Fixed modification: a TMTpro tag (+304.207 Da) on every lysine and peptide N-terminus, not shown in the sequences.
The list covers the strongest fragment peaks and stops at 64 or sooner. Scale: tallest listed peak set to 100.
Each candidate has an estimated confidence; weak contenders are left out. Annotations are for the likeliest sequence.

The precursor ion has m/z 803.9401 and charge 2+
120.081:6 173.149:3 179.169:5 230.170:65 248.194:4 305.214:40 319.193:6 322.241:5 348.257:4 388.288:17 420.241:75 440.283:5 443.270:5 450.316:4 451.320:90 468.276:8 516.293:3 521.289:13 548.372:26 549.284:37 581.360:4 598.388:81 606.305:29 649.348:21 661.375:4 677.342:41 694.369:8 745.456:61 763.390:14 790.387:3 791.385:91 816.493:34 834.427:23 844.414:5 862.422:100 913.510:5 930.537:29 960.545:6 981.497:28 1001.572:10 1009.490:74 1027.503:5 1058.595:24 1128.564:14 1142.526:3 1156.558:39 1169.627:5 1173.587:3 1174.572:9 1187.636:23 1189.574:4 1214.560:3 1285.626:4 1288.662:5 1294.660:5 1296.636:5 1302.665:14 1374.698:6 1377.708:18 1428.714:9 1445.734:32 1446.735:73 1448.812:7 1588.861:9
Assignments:
y1: 451.320
y2: 598.388
y3: 745.456
y4: 816.493
y5: 930.537
y6: 1001.572
y7: 1058.595
y8: 1187.636
b1: 420.241
b2: 549.284
b3: 606.305
b4: 677.342
b5: 791.385
b6: 862.422
b7: 1009.490
b8: 1156.558
y2-17: 581.360
y5-17: 913.510
y8-18: 1169.627
b6-18: 844.414
a2: 521.289
a4: 649.348
a5: 763.390
a6: 834.427
a7: 981.497
a8: 1128.564
Imm-F: 120.081
cleaved tag: 305.214
Putative peptide: DEGANAFFK, confident
PTMs: only the fixed ones
Molecular formula: C61[13C]14H113N13[15N]4O21
Precursor error: +0.5 ppm
Cleavages seen: 8 of 8
From protein: ADP/ATP translocase 1 (Slc25a4, P48962)
Taxon: Mus musculus
Measured neutral mass: 1605.866 Da

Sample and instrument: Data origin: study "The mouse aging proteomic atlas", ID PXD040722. The sample derives from Mus musculus. Sample details: strain: C57BL/6J; genotype: wild type; mixed in run: ages 6, 15, 24 and 30 months. Protein cleavage by trypsin. Acquired on Orbitrap Fusion Lumos.